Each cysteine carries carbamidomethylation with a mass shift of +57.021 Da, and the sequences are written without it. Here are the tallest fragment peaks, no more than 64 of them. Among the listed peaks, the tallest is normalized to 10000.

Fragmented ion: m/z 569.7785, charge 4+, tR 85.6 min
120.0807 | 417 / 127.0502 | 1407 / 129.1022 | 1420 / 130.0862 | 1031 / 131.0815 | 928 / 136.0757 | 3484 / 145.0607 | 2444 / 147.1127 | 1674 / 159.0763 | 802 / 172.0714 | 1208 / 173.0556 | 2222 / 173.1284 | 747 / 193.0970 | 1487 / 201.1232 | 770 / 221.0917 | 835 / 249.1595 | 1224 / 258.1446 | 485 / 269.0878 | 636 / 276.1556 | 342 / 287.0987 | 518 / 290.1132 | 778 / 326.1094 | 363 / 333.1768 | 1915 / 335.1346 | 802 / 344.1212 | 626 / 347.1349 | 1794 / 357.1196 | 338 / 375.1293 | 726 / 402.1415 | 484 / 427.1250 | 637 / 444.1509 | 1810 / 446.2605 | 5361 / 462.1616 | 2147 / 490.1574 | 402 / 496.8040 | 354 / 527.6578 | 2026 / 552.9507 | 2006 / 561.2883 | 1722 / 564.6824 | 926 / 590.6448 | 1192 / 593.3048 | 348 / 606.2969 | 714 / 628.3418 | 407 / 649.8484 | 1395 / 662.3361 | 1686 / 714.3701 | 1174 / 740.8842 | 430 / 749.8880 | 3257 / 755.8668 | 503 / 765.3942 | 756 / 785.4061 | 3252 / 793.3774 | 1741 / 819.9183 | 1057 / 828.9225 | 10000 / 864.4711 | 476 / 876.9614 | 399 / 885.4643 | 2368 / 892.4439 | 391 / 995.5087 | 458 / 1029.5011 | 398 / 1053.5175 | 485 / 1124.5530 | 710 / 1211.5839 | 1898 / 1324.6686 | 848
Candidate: DGNGYISAAELRHVMTN[Deamidated]LGEK (99%)
PTMs: deamidation on N17
Precursor mass error: -2.4 ppm
Matched intensity: 74%
Backbone bonds with an ion: 19 of 20
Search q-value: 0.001
Precursor neutral mass: 2275.085 Da
Peak identities: 147.1127 is y1; 276.1556 is y2; 333.1768 is y3; 446.2605 is y4; 561.2883 is y5; 662.3361 is y6; 793.3774 is y7; 892.4439 is y8; 1029.5011 is y9; 593.3048 is y10++; 649.8484 is y11++; 714.3701 is y12++; 749.8880 is y13++; 785.4061 is y14++; 828.9225 is y15++; 552.9507 is y15+++; 885.4643 is y16++; 590.6448 is y16+++; 995.5087 is y18++; 173.0556 is b2; 287.0987 is b3; 344.1212 is b4; 129.1022 is y1-H2O; 130.0862 is y1-NH3; 258.1446 is y2-H2O; 740.8842 is y13-H2O++; 819.9183 is y15-H2O++; 269.0878 is b3-H2O; 326.1094 is b4-H2O; 490.1574 is b5-NH3; 145.0607 is a2; 131.0815 is internal-SA-CO; 159.0763 is internal-SA; 172.0714 is internal-GN; 173.1284 is internal-IS-CO; 193.0970 is internal-GY-CO; 201.1232 is internal-IS; 221.0917 is internal-GY; 335.1346 is internal-NGY; 136.0757 is imm Y

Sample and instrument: Protease for the digest: trypsin. For these measurements the instrument was Orbitrap Exploris 480 and fragmentation was done by HCD.